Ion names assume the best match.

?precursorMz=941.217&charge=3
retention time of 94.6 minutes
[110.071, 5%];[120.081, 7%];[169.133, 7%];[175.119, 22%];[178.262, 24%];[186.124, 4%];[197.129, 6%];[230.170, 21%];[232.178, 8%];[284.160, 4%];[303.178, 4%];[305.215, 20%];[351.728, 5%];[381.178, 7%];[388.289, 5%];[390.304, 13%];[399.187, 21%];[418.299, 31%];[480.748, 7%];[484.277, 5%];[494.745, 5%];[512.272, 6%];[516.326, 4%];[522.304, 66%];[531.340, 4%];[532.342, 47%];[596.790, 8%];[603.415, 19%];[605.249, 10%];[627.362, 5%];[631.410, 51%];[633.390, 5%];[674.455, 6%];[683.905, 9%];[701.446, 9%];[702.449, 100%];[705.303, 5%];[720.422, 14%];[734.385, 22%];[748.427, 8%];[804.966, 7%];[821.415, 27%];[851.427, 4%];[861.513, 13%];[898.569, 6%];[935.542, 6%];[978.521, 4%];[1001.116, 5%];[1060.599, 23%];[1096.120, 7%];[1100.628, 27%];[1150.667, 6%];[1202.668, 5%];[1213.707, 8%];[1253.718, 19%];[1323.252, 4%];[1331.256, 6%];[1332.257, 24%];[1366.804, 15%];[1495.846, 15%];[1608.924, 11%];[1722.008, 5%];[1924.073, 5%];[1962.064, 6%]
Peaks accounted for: 120.081 immonium F, 169.133 int(PV-CO), 175.119 y1, 197.129 int(PV), 284.160 int(PVS), 305.215 cleaved tag, 390.304 a1, 399.187 int(PVSD), 418.299 b1, 512.272 int(PVSDI), 522.304 y4, 532.342 b2, 603.415 a3, 627.362 y8²⁺, 631.410 b3, 674.455 a4, 683.905 y9²⁺, 702.449 b4, 734.385 y6, 748.427 y10²⁺, 804.966 y11²⁺, 821.415 y7, 861.513 y12²⁺, 898.569 b6, 935.542 precursor-NH3³⁺, 1001.116 b13²⁺, 1060.599 y16²⁺, 1096.120 y17²⁺, 1100.628 b8, 1150.667 b16²⁺, 1202.668 y19²⁺, 1213.707 b9, 1253.718 y8, 1366.804 y9, 1495.846 y10, 1608.924 y11, 1722.008 y12, 1924.073 y14
First choice: [+304.2071]-LNVAPVSDIIEIK[+304.2071]SPDTFVR (99%)
Mods: a TMTpro tag on the N-terminus and a TMTpro tag on K13
Calculated mass: 2820.6246 Da
Bond coverage: 14 of 19
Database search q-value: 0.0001
Source protein: Electron transfer flavoprotein subunit alpha, mitochondrial (Etfa, Q99LC5)
Location: 127-146
Order taken from the database: P5-V6, S7-D8, P15-D16, T17-V19

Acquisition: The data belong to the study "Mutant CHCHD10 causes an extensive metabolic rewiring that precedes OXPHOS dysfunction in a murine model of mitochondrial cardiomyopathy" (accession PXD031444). Sample from Mus musculus. Sample conditions: material: heart. The protease used was trypsin. Peptides were fragmented with HCD and the spectra were recorded on Orbitrap Fusion Lumos.